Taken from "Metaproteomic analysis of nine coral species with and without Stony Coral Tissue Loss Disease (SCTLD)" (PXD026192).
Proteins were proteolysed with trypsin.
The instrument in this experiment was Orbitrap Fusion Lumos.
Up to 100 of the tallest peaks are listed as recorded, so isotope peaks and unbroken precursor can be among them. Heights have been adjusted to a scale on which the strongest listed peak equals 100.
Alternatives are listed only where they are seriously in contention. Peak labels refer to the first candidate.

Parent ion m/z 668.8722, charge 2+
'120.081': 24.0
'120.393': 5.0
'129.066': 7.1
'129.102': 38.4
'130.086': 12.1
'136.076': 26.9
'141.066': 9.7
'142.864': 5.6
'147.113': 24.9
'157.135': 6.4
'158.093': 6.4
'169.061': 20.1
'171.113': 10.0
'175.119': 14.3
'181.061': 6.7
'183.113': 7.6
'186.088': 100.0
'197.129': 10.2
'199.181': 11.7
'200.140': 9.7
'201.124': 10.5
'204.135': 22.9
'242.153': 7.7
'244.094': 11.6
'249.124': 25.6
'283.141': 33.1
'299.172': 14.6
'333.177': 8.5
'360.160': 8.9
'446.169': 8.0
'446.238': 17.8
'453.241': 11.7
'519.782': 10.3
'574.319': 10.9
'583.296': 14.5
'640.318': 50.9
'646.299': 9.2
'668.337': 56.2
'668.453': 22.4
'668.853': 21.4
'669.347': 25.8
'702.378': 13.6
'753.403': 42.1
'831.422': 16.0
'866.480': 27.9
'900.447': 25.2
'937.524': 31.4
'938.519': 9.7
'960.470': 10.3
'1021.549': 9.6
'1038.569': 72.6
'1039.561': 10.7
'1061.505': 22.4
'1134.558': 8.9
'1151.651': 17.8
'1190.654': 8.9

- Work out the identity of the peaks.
  147.113: y1 +K
204.135: y2 +G
446.238: y5 +NGA
583.296: y6 +H
640.318: y7 +G
753.403: y8 +L
866.480: y9 +L
937.524: y10 +A
1038.569: y11 +T
519.782: y11++
1151.651: y12 +I
186.088: b2 +GQ
299.172: b3 +I
129.102: y1-H2O
130.086: y1-NH3
1021.549: y11-NH3
169.061: b2-NH3
453.241: b5-H2O
158.093: a2
129.066: int GA
171.113: int LG

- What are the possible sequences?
  GQITALLGHNGAGK
Confidence in the match: confident, 99%
Could also be: n/a

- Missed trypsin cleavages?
  Zero.

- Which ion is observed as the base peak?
  m/z 186.088 corresponds to b2, i.e. the first 2 residues (GQ), charge 1+.

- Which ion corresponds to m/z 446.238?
  m/z: 446.238 | Ion: y5 | Description: the last 5 residues (NGAGK), charge 1+

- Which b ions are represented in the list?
  b2 and b3.